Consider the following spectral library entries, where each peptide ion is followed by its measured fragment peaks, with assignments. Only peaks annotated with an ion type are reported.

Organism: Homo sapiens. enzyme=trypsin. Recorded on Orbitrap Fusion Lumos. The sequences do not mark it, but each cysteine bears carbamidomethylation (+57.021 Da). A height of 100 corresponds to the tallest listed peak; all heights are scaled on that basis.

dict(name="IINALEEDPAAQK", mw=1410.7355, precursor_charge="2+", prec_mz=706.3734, peak_list=[(129.102,17,"y_1-H2O+"),(147.112,9,"y_1+"),(158.092,11,"int. NA-CO"),(186.087,16,"int. NA"),(199.180,69,"a_2+"),(227.175,30,"b_2+"),(228.134,10,"int. IN"),(240.134,7,"int. PAA"),(257.161,9,"y_2-H2O+"),(258.145,10,"y_2-NH3+"),(275.170,5,"y_2+"),(299.171,33,"int. INA"),(341.218,33,"b_3+"),(346.209,12,"y_3+"),(368.192,5,"int. PAAQ"),(384.261,7,"a_4+"),(412.255,28,"b_4+"),(497.275,6,"y_5-NH3+"),(514.298,100,"y_5+"),(629.327,13,"y_6+"),(758.367,25,"y_7+"),(887.409,56,"y_8+"),(1000.494,40,"y_9+"),(1071.532,24,"y_10+"),(1168.548,10,"y_11-NH3+"),(1185.570,48,"y_11+")])
Assignment confidence: 99%